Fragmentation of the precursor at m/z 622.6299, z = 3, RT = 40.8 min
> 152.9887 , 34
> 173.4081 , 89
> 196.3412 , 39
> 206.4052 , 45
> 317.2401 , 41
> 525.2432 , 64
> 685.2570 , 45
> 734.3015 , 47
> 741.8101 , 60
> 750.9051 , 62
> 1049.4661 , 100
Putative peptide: SM[Oxidation]VAEVIAPFADEWER
Match confidence: 0.60
Labelled peaks: y8++ 525.24, y5+ 734.30, y8+ 1049.47

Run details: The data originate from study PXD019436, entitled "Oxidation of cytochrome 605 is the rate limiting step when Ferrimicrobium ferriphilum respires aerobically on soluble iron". The biological source of the sample is Ferrimicrobium acidiphilum DSM 19497. The sample: strain: DSM 19497; material: cells. Proteolysis: trypsin. Tandem mass spectra were obtained on Orbitrap Fusion by means of HCD fragmentation.